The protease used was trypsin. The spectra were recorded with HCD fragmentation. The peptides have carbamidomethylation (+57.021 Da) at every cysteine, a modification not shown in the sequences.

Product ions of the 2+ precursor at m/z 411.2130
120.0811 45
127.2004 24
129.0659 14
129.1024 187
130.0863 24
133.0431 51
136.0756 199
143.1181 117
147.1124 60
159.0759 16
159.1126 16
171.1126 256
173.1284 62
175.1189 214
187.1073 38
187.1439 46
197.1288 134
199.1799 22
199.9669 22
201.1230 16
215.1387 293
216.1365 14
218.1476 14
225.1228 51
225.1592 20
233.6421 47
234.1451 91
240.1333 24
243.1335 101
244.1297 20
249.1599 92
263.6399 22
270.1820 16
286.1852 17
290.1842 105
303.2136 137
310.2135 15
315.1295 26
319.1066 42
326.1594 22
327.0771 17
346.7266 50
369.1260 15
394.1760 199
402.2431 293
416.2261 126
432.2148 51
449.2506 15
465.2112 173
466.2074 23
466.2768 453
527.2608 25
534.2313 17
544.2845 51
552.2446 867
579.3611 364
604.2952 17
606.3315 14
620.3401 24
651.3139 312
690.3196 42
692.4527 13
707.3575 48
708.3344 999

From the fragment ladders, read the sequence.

The precursor at m/z 411.2130 with charge 2+ has a neutral mass of 820.411 Da.

y ladder (C-terminus first), start = water + proton (19.018):
y1 147.1124: +128.0946 = K
y2 234.1451: +87.0327 = S
y3 394.1760: +160.0309 = C(+57.02)
y4 465.2112: +71.0352 = A
y5 552.2446: +87.0334 = S
y6 651.3139: +99.0693 = V
y7 708.3344: +57.0205 = G
Last y -> MH+ (whole peptide): 113.08 = L/I

In the b series, reading runs from the N-terminus and begins at a proton (1.007):
b2 171.1126: +170.1053 = a gap (could be A + V, or G + L/I, in either order)
b3 270.1820: +99.0694 = V

The matched peptide reads LGVSACSK and has a calculated mass of 820.411 Da. The ladders do not distinguish L from I.

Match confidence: 0.99
Assignments: 129.1024: y1-H2O | 130.0863: y1-NH3 | 133.0431: Imm-C(cam) | 143.1181: a2 | 147.1124: y1 | 159.0759: int(SA) | 159.1126: int(VS-CO) | 171.1126: b2 | 187.1073: int(VS) | 216.1365: y2-H2O | 234.1451: y2 | 244.1297: int(GVS) | 270.1820: b3 | 319.1066: int(SAC) | 326.1594: y6(2+) | 394.1760: y3 | 465.2112: y4 | 534.2313: y5-H2O | 552.2446: y5 | 651.3139: y6 | 690.3196: y7-H2O | 708.3344: y7